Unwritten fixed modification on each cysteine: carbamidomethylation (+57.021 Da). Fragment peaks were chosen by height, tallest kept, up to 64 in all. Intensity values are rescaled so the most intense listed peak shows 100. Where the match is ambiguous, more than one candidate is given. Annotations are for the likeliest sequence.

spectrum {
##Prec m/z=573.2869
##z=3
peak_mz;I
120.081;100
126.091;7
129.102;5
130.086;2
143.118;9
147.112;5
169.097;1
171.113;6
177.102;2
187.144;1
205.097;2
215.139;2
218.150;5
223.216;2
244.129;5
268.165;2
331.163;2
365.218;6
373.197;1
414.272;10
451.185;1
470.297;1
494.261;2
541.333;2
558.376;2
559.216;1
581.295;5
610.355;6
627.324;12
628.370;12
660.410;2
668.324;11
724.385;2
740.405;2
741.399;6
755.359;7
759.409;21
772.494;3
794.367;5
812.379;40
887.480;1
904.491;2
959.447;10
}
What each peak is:
147.112: y1 +K
218.150: y2 +A
365.218: y3 +F
494.261: y4 +E
581.295: y5 +S
668.324: y6 +S
755.359: y7 +S
812.379: y8 +G
959.447: y9 +F
244.129: b2 +KD
470.297: b4 +LL
541.333: b5 +A
628.370: b6 +S
759.409: b7 +M
129.102: y1-H2O
130.086: y1-NH3
794.367: y8-H2O
610.355: b6-H2O
741.399: b7-H2O
177.102: int(FG-CO)
205.097: int(FG)
451.185: int(SSEF)
120.081: immonium F
Possible peptides:
* KDLLASMFGSSSEFAK	confident, 99%
Modified residues: none
Monoisotopic mass: 1716.8393 Da
Precursor error: -0.2 ppm
Matched intensity: 79%
Backbone bonds with an ion: 13 of 15
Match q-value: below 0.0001
Protein match: Uncharacterized protein (NVIE_025220, A0A060HUM8)
Protein positions: 86-101
Taxon: Nitrososphaera viennensis
Neutral mass: 1716.839 Da
Stretches of unproven order: K1-D2

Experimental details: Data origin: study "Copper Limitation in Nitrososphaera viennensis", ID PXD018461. The analysed material came from Nitrososphaera viennensis EN76. Sample conditions: strain: EN76; material: cells; treatment: copper limitation (TETA chelator); time: 13 days; extract: TRIzol protein extract. Proteins were subjected to digestion with trypsin. Run on Q Exactive Plus. Fragments with a clear isotope pattern were recalculated as singly charged ions.